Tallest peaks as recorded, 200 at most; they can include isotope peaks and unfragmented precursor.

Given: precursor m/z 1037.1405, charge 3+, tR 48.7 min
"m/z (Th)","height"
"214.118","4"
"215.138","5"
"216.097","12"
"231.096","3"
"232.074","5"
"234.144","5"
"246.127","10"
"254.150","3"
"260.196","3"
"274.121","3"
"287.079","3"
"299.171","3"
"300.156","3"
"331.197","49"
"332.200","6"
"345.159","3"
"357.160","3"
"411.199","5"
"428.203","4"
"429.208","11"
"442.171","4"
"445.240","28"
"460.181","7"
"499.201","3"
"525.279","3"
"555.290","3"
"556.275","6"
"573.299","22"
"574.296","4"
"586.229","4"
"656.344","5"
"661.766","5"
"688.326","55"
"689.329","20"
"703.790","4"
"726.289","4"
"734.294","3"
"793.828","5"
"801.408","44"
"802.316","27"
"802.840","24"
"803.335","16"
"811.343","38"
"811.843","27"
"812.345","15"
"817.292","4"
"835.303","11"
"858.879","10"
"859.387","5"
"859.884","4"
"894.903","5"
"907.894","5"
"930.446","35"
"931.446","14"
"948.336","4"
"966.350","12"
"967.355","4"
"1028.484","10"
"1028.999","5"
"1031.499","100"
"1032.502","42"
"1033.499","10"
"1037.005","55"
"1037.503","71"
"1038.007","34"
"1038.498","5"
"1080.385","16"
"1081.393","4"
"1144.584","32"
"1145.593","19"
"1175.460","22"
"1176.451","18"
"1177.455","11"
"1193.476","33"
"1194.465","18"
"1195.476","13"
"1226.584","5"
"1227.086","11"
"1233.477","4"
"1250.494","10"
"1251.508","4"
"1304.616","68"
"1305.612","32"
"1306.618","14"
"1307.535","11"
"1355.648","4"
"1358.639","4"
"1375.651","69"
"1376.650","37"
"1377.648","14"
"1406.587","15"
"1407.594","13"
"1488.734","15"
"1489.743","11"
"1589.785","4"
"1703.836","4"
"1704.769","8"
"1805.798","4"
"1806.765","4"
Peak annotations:
- 1031.499: y9
- 1375.651: y12
- 1304.616: y11
- 688.326: y6
- 331.197: y3
- 801.408: y7
- 1032.502: y9 13C
- 1376.650: y12 13C
- 930.446: y8
- 1193.476: b11
- 1305.612: y11 13C
- 1144.584: y10
- 445.240: y4
- 1175.460: b11-H2O
- 573.299: y5
- 689.329: y6 13C
- 1145.593: y10 13C
- 1080.385: b10
- 1406.587: b14
- 1488.734: y13
- 931.446: y8 13C
- 1306.618: y11 13C2
- 1377.648: y12 13C2
- 1407.594: b14 13C
- 216.097: int. NT
- 966.350: b9
- 1489.743: y13 13C
- 835.303: b8
- 246.127: int. IC[Carbamidomethyl]-CO
- 1250.494: b12
- 1033.499: y9 13C2
- 460.181: b4
- 332.200: y3 13C
- 556.275: y5-NH3
- 215.138: int. TL
- 234.144: y2
- 232.074: int. C[Carbamidomethyl]A
- 948.336: b9-H2O
- 1589.785: y14
- 442.171: b4-H2O
- 1805.798: b18
- 817.292: b8-H2O
- 1703.836: y15
- 1081.393: b10 13C
- 1233.477: b12-NH3
- 1251.508: b12 13C
- 214.118: y4-H2O++
- 586.229: b6-H2O
- 967.355: b9 13C
- 274.121: int. IC[Carbamidomethyl]
- 499.201: b5-H2O
- 345.159: int. LAC[Carbamidomethyl]
- 300.156: b3
- 555.290: y5-H2O
- 231.096: int. TE
Call: EGIC[Carbamidomethyl]GSC[Carbamidomethyl]AMNIGGVNTLAC[Carbamidomethyl]ITEIDQNPSK (0.99)
PTMs: carbamidomethylation on C4, carbamidomethylation on C7 and carbamidomethylation on C19; Molecular formula: C125H209N37O47S4; Monoisotopic mass: 3108.3984 Da; Bonds covered: 21 of 28; Protein match: Succinate dehydrogenase [ubiquinone] iron-sulfur subunit, mitochondrial (NEZAVI_LOCUS12696, A0A9P0HM48); Position in protein: 99-127; Order not shown by the fragments: E1-I3, G5-A8, G13-V14, S28-K29

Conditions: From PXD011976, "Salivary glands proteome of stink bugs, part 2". Sample source (organism): Nezara viridula. Sample details: material: salivary glands; sex and stage: mature female; extract: soluble protein extract, trypsin digest. Protein digestion was performed with trypsin. Instrument = Q Exactive Plus.